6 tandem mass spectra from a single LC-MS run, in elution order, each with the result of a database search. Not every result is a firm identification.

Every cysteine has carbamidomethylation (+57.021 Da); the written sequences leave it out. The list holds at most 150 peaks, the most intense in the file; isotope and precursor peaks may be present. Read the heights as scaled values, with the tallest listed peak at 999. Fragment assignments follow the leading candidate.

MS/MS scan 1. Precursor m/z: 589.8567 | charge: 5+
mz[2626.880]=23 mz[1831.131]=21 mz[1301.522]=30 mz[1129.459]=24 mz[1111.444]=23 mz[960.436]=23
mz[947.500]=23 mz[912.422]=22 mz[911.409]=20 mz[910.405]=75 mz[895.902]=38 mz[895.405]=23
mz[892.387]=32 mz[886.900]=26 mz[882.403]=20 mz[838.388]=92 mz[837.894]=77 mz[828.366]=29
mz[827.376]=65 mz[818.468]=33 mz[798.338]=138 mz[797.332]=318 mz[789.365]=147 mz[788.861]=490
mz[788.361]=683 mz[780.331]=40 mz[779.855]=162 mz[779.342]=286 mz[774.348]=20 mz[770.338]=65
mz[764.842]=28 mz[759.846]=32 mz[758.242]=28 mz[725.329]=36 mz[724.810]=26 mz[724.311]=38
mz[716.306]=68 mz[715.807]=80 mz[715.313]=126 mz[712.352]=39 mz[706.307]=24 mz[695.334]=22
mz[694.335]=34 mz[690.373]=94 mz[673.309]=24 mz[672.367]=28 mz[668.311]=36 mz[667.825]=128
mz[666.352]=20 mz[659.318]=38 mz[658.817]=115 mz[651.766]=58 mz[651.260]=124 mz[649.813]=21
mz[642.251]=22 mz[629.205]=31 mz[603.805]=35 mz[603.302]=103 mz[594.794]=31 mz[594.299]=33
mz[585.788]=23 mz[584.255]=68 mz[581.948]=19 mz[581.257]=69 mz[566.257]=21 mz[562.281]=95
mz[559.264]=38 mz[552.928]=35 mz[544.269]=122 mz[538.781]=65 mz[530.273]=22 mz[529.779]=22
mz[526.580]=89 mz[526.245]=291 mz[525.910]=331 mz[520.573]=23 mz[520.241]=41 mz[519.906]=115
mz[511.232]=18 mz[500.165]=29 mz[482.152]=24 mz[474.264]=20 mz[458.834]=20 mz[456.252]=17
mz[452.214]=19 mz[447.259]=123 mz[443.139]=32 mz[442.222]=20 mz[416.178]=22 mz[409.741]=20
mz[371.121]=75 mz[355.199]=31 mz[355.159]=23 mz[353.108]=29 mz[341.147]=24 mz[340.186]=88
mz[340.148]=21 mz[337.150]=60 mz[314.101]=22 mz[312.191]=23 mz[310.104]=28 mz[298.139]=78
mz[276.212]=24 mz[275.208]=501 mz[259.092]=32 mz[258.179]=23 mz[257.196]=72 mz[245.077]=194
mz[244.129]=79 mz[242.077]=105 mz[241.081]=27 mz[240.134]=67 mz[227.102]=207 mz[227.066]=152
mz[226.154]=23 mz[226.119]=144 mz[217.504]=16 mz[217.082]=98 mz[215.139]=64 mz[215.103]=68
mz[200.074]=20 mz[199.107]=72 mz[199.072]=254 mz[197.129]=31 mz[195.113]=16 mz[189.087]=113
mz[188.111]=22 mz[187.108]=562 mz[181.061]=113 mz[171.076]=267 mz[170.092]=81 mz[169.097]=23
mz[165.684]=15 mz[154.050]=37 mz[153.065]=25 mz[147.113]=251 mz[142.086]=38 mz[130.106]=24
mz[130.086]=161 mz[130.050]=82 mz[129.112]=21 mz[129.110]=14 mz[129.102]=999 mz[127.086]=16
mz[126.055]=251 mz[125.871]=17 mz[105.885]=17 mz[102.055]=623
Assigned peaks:
147.113	y1 +K
456.252	y4 +DPP
603.302	y5 +F
706.307	y12++
779.855	y13++ +F
245.077	b2 +ED
129.102	y1-H2O
130.086	y1-NH3
226.154	y2-H2O
227.066	b2-H2O
102.055	a1
217.082	a2
129.112	imm R
Possible sequences: {"EDWPS(+79.97)RLQM(+15.99)FFANNHDQEFDPPK selected as M+1": "tentative"}

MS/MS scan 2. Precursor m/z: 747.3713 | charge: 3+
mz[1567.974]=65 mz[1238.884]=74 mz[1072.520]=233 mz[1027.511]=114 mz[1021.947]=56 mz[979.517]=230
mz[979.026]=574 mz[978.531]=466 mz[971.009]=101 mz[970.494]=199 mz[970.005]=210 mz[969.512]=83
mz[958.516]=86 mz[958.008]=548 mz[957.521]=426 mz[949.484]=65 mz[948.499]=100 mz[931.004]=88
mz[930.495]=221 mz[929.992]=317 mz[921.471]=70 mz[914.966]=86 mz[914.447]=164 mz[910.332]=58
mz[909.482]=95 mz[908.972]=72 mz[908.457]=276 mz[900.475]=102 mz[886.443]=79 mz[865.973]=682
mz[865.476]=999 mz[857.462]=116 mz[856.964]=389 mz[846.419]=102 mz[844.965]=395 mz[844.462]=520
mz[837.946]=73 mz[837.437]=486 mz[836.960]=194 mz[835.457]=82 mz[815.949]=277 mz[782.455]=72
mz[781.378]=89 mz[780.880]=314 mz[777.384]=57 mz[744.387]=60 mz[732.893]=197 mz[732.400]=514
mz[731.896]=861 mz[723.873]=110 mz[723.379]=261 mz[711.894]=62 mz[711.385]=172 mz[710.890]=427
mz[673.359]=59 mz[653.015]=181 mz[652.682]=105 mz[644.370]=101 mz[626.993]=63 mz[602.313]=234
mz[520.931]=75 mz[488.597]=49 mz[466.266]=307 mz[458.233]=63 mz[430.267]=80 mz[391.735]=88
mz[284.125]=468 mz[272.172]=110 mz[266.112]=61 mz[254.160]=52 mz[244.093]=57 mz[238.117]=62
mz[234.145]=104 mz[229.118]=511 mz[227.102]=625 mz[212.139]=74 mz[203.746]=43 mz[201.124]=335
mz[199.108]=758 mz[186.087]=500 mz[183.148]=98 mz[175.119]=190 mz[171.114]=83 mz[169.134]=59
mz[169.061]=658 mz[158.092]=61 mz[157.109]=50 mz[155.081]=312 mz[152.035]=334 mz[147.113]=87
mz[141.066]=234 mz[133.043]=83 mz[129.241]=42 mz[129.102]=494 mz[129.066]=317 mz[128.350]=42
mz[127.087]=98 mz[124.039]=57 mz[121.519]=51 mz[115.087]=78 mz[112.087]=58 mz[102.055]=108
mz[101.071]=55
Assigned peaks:
175.119	y1 +R
272.172	y2 +P
782.455	y7
391.735	y7++
780.880	y14++
837.437	y15++ +L
1027.511	y19++
186.087	b2 +GQ
157.109	y1-H2O
254.160	y2-H2O
731.896	y14-H3PO4++
836.960	y16-H3PO4++
865.476	y17-H3PO4++
929.992	y18-H3PO4++
978.531	y19-H3PO4++
169.061	b2-NH3
266.112	b3-NH3
158.092	a2
284.125	internal PEG
101.071	imm Q
102.055	imm E
112.087	imm R-NH3
732.400	y14-H3PO4++ isotope
781.378	y14++ isotope
837.946	y15++ isotope
865.973	y17-H3PO4++ isotope
930.495	y18-H3PO4++ isotope
931.004	y18-H3PO4++ 2nd isotope
979.026	y19-H3PO4++ isotope
Possible sequences: {"GQPEGPLPSSSPRS(+79.97)PSGLRPR selected as M+1": "tentative", "GQPEGPLPSSS(+79.97)PRSPSGLRPR selected as M+1": "doubtful", "GQPEGPLPSS(+79.97)SPRSPSGLRPR selected as M+1": "doubtful", "GQPEGPLPS(+79.97)SSPRSPSGLRPR selected as M+1": "doubtful"}

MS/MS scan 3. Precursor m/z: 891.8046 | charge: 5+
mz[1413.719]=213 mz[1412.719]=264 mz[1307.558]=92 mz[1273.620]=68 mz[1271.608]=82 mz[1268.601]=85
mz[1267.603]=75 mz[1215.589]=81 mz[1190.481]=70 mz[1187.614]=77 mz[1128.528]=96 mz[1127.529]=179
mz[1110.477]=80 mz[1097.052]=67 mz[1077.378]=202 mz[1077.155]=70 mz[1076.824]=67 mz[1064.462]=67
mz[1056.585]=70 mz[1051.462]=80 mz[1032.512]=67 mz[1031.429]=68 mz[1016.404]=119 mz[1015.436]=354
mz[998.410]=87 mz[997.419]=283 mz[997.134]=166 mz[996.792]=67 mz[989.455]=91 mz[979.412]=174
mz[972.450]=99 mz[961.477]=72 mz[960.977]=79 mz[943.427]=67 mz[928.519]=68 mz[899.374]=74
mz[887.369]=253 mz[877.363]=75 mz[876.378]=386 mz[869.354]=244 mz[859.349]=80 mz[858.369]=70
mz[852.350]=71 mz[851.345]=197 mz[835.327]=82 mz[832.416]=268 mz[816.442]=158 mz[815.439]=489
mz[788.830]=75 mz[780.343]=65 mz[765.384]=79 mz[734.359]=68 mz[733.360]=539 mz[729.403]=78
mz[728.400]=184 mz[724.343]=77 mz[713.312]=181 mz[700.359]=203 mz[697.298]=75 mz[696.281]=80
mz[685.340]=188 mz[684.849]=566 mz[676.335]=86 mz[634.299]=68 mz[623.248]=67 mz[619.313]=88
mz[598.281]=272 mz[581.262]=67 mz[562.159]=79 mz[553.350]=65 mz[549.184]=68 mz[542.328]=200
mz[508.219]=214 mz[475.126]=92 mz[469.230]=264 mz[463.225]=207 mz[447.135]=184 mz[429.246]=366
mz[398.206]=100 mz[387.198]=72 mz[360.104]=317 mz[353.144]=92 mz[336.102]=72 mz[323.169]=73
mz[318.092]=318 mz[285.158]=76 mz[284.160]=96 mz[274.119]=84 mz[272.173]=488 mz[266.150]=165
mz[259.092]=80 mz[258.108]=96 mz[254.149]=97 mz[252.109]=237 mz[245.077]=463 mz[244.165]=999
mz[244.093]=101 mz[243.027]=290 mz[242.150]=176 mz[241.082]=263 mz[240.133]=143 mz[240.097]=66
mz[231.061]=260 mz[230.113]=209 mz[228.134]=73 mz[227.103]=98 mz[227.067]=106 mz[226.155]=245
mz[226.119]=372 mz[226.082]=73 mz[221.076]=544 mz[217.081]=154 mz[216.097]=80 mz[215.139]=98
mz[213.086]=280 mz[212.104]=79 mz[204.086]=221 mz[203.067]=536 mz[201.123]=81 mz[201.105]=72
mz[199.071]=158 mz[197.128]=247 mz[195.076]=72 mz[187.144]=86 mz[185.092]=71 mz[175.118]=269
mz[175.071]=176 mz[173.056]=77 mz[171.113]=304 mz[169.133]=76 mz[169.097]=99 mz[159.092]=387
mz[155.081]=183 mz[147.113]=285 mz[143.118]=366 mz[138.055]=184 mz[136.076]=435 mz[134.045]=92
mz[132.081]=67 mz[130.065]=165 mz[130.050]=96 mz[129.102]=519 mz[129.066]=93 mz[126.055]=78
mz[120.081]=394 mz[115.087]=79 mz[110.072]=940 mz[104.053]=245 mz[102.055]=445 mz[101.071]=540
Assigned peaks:
147.113	y1 +K
244.165	y2 +P
429.246	y4 +GQ
542.328	y5 +L
728.400	y6 +W
815.439	y7 +S
928.519	y8 +I
1056.585	y9 +Q
1187.614	y10 +M
1412.719	y12 +PQ
832.416	y14++ +HN
244.093	b2 +EN
887.369	b8
1015.436	b9 +Q
508.219	b9++
129.102	y1-H2O
226.155	y2-H2O
226.082	b2-H2O
227.067	b2-NH3
697.298	b6-H2O
869.354	b8-H2O
997.419	b9-H2O
1110.477	b20-H3PO4++
102.055	a1
216.097	a2
724.343	internal PDFLHN
101.071	imm Q
104.053	imm M
110.072	imm H
120.081	imm F
159.092	imm W
729.403	y6 isotope
816.442	y7 isotope
1413.719	y12 isotope
Possible sequences: {"ENSRPMGDQIQEPESEHGS(+79.97)EPDFLHNPQMQISWLGQPK selected as M+2": "tentative", "ENSRPMGDQIQEPES(+79.97)EHGSEPDFLHNPQMQISWLGQPK selected as M+2": "tentative"}

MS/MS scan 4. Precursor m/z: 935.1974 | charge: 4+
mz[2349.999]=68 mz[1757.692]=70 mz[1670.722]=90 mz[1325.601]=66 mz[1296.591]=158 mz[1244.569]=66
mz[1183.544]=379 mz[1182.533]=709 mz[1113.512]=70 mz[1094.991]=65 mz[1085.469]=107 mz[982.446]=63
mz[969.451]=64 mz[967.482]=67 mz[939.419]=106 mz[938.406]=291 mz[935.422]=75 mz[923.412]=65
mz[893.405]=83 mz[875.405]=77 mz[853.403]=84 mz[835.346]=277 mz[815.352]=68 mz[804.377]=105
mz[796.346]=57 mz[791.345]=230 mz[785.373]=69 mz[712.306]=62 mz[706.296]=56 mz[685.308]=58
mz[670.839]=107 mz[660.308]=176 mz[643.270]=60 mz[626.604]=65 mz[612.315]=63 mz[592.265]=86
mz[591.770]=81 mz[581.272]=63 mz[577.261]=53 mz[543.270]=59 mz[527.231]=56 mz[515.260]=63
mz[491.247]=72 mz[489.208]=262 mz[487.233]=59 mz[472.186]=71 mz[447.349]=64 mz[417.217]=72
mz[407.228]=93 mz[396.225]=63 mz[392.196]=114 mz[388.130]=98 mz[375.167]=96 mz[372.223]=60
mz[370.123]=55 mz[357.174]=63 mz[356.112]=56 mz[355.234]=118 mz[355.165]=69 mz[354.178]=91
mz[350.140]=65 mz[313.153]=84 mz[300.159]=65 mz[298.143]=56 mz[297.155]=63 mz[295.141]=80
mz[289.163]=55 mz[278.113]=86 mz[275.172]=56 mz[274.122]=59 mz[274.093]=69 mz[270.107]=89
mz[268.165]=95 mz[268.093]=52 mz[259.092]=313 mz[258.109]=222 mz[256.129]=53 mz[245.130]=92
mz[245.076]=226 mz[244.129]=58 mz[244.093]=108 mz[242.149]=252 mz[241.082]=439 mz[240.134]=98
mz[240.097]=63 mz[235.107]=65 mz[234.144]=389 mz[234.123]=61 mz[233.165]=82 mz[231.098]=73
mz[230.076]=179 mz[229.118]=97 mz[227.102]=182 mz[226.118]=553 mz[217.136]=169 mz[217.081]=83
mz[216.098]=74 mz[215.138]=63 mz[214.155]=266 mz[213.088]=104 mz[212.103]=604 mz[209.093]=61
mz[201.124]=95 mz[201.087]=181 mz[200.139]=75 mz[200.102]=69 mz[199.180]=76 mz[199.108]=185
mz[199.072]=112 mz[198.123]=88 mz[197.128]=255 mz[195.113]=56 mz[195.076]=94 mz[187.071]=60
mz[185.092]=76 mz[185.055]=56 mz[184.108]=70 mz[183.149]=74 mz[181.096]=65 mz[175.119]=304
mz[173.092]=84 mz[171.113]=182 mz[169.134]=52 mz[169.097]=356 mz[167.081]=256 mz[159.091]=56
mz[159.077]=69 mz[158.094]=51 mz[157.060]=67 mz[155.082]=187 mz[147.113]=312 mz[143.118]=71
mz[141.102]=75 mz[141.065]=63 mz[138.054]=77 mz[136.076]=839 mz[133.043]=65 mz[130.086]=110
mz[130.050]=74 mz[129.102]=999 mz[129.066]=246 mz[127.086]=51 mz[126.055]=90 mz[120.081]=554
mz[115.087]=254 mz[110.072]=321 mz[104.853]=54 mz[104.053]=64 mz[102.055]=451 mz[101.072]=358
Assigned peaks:
175.119	y1 +R
289.163	y2 +N
417.217	y3 +Q
660.308	y5 +NE
791.345	y6 +M
938.406	y7 +F
1085.469	y8 +F
1182.533	y9 +P
591.770	y9++
1296.591	y10 +N
1670.722	y13 +PNY
242.149	b2 +QL
355.234	b3 +I
515.260	b4 +C
158.094	y1-NH3
643.270	y5-NH3
967.482	b8-NH3
804.377	b14-NH3++
853.403	b15-H2O++
101.072	a1
214.155	a2
226.118	internal AAT-H2O
240.134	internal APA
244.129	internal AAT
268.165	internal PAV
357.174	internal VQE
375.167	internal PNY
392.196	internal PFF
489.208	internal PNYN
102.055	imm E
104.053	imm M
110.072	imm H
120.081	imm F
133.043	imm C(cam)
136.076	imm Y
1183.544	y9 isotope
Possible sequences: {"QLICLVQEPHS(+79.97)APAVVAATPNYNPFFMNEQNR selected as M+2": "tentative", "QLICLVQEPHSAPAVVAATPNY(+79.97)NPFFMNEQNR selected as M+2": "doubtful", "QLICLVQEPHSAPAVVAAT(+79.97)PNYNPFFMNEQNR selected as M+2": "doubtful"}

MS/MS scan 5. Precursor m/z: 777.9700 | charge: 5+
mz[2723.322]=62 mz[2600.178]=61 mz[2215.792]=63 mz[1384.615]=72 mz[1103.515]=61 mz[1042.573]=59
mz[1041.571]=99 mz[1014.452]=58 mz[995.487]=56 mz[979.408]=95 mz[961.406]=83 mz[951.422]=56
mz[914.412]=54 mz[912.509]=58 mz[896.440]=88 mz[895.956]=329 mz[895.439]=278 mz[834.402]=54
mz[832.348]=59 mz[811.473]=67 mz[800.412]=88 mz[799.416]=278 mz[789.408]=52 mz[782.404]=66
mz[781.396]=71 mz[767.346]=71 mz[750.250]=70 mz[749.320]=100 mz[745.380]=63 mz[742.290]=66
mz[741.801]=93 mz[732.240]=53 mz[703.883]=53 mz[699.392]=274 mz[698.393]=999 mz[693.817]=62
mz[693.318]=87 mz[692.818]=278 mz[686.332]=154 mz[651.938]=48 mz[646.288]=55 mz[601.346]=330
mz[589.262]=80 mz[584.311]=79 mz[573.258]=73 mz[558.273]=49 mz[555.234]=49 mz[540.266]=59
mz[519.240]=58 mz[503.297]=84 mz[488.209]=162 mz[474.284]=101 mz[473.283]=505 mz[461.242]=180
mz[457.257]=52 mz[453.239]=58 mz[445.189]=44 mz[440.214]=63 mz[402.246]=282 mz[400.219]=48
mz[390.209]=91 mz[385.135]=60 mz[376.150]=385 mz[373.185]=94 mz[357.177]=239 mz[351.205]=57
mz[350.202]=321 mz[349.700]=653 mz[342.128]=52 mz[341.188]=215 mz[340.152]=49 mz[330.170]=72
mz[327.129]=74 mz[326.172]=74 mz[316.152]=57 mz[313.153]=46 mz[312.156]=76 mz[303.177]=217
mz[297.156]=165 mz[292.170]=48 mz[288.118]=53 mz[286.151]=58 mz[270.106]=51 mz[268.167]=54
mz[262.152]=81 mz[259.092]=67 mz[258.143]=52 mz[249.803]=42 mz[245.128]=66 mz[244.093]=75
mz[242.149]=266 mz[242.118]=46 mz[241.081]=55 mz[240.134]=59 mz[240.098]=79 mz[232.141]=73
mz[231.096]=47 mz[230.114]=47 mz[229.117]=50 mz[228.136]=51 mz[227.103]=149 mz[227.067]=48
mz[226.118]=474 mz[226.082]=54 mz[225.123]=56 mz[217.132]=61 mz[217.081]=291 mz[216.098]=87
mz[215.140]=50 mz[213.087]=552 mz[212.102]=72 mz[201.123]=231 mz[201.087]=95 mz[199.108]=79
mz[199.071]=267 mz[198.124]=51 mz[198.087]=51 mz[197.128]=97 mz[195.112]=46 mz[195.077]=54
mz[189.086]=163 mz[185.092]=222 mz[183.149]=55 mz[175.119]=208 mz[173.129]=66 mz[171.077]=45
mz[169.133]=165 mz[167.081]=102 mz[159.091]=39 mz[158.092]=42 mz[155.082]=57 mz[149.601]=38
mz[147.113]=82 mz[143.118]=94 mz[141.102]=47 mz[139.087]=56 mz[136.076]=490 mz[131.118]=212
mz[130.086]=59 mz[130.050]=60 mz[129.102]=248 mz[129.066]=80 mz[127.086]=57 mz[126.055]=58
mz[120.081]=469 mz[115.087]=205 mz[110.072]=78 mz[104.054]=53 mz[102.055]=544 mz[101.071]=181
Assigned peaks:
175.119	y1 +R
232.141	y2 +G
303.177	y3 +A
402.246	y4 +V
473.283	y5 +A
601.346	y6 +Q
698.393	y7 +P
349.700	y7++
811.473	y8 +L
1041.571	y10 +TE
789.408	y15++
895.439	y17++ +PD
995.487	y19++ +AE
1103.515	y21++ +SE
242.149	b2 +LQ
357.177	b3 +D
686.332	b6 +ISE
799.416	b7 +L
912.509	b8 +L
158.092	y1-NH3
286.151	y3-NH3
584.311	y6-NH3
341.188	y7-NH3++
225.123	b2-NH3
340.152	b3-NH3
453.239	b4-NH3
540.266	b5-NH3
212.102	internal ATG-H2O
228.136	internal VAG
230.114	internal ATG
270.106	internal PDG
288.118	internal SEA
297.156	internal PQA
316.152	internal DIS
342.128	internal EPD
385.135	internal PDGD
445.189	internal DISE
101.071	imm Q
102.055	imm E
110.072	imm H
350.202	y7++ isotope
474.284	y5 isotope
699.392	y7 isotope
1042.573	y10 isotope
Possible sequences: {"LQDISELLATGAGLS(+79.97)ESEAEPDGDHNITELPQAVAGR selected as M+2": "tentative", "LQDISELLAT(+79.97)GAGLSESEAEPDGDHNITELPQAVAGR selected as M+2": "doubtful", "LQDISELLATGAGLSES(+79.97)EAEPDGDHNITELPQAVAGR selected as M+2": "doubtful"}

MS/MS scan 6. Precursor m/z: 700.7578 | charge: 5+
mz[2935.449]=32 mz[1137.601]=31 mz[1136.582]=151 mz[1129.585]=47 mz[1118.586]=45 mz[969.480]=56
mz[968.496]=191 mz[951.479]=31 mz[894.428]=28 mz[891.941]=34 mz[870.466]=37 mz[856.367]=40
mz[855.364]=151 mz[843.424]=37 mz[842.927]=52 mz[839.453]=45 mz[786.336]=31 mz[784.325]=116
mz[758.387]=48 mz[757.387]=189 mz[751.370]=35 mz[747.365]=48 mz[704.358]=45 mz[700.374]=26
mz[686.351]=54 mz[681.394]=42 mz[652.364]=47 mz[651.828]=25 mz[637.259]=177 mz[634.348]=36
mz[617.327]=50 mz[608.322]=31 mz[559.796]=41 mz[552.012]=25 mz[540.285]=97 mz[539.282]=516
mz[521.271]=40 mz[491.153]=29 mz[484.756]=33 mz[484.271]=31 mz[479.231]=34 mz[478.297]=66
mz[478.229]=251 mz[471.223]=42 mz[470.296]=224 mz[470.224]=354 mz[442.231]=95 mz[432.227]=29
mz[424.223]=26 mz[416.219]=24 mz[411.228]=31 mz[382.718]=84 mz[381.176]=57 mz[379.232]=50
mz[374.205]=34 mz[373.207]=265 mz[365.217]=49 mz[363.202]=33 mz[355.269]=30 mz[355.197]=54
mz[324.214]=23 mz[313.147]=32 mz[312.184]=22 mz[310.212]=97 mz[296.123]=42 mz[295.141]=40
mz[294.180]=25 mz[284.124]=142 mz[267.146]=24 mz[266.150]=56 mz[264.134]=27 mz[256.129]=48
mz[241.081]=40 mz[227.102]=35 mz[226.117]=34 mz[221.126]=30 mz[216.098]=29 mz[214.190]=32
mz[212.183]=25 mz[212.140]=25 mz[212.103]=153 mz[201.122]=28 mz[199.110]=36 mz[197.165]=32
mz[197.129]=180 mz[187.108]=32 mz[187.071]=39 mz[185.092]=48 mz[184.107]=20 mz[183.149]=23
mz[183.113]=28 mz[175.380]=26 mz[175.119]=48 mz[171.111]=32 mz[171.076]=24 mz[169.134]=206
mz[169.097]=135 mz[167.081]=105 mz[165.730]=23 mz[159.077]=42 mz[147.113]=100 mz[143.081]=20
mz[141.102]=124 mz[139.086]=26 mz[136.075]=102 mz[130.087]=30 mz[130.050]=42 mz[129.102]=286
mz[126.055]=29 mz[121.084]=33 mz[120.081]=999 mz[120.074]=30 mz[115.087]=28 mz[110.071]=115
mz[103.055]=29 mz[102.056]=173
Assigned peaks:
147.113	y1 +K
373.207	y3 +PE
187.108	y3++
637.259	y5 +PS(+79.97)
784.325	y6 +F
855.364	y7 +A
355.269	b3 +KIL
470.296	b4 +D
681.394	b6 +PN
839.453	b8 +TG
968.496	b9 +E
484.756	b9++
1136.582	b11 +PA
617.327	b12++ +P
129.102	y1-H2O
130.087	y1-NH3
355.197	y3-H2O
442.231	y4-H3PO4
539.282	y5-H3PO4
686.351	y6-H3PO4
757.387	y7-H3PO4
870.466	y8-H3PO4
842.927	y16-H3PO4++
169.134	b3-H2O++
382.718	b7-H2O++
411.228	b8-H2O++
951.479	b9-NH3
1118.586	b11-H2O
559.796	b11-H2O++
608.322	b12-H2O++
214.190	a2
141.102	internal PA-CO
159.077	internal TG
167.081	internal SP-H2O
169.097	internal PA
183.113	internal LS-H2O
184.107	internal PN-CO
185.092	internal SP
187.071	internal GE
197.129	internal PV
201.122	internal LS
212.103	internal PN
216.098	internal NT
227.102	internal EP
266.150	internal PAP
284.124	internal GEP
310.212	internal PVL
363.202	internal PPPA
365.217	internal PAPV
381.176	internal PPAD
470.224	internal PADVS
478.229	internal PPPAD
491.153	internal PS(+79.97)PE
102.056	imm E
120.081	imm F
121.084	imm F isotope
471.223	internal PADVS isotope
479.231	internal PPPAD isotope
540.285	y5-H3PO4 isotope
758.387	y7-H3PO4 isotope
843.424	y16-H3PO4++ isotope
856.367	y7 isotope
Possible sequences: {"KILDPNTGEPAPVLSSPPPADVSTFLAFPS(+79.97)PEK selected as M+1": "fairly confident"}
Modifications: phosphorylation on S30
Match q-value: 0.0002

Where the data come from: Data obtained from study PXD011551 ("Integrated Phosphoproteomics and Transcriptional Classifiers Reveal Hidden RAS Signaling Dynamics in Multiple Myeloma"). The sample analysed here came from Homo sapiens. The sample: health: multiple myeloma; strain: MM.1S; extract: phosphopeptide enrichment (Fe3+-IMAC). Protease: trypsin. The instrument in this experiment was Q Exactive Plus; ions were fragmented by HCD.